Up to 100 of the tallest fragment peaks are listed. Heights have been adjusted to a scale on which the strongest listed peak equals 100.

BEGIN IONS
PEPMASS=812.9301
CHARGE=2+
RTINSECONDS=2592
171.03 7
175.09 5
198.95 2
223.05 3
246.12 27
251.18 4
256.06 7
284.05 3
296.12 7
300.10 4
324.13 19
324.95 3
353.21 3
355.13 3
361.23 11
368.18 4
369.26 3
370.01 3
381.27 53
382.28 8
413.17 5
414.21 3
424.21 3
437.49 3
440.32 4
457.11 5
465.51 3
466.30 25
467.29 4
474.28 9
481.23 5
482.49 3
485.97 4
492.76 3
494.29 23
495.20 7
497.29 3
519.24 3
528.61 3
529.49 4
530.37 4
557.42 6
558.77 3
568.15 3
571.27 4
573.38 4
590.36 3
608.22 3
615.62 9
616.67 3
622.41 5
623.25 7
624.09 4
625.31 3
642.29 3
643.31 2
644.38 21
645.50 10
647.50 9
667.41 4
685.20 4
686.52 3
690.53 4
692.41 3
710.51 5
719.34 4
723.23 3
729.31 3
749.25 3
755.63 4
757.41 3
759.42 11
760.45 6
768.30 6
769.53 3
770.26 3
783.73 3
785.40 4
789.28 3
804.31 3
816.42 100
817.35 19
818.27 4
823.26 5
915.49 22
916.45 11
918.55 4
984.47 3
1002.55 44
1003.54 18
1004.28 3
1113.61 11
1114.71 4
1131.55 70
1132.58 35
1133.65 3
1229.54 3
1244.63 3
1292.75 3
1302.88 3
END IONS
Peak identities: 175.09 is y1 +R | 246.12 is y2 +A | 361.23 is y3 +D | 474.28 is y4 +L | 573.38 is y5 +V | 644.38 is y6 +A | 759.42 is y7 +D | 816.42 is y8 +G | 915.49 is y9 +V | 1002.55 is y10 +S | 1131.55 is y11 +E | 1244.63 is y12 +I | 324.13 is b3 +(-17.03)-QVI | 381.27 is b4 +G | 494.29 is b5 +I | 623.25 is b6 +E | 710.51 is b7 +S | 984.47 is y10-H2O | 1113.61 is y11-H2O | 692.41 is b7-H2O | 296.12 is a3 | 353.21 is a4 | 466.30 is a5 | 382.28 is b4 M+1 | 495.20 is b5 M+1 | 645.50 is y6 M+1 | 760.45 is y7 M+1 | 817.35 is y8 M+1 | 916.45 is y9 M+1 | 1003.54 is y10 M+1 | 1114.71 is y11-H2O M+1 | 1132.58 is y11 M+1
Peptide: (-17.03)-QVIGIESVGDAVLDAR - 99%
PTMs: cyclisation to pyroglutamate on the N-terminus
Share of listed intensity explained: 70%
Measured neutral mass: 1623.846 Da
Order not fixed by the main ion series: Q1-I3

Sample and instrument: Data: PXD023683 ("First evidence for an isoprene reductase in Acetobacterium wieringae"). Recorded for this sample: organism: enrichment culture (Acetobacterium wieringae and Comamonas sp.); material: cells; medium: H2/bicarbonate minimal medium; treatment: no isoprene; time: 10 days. The digest was prepared with trypsin. Fragmentation by HCD; spectra measured on Orbitrap Fusion Lumos. Low-resolution MS/MS; allow 0.5 m/z on fragment masses.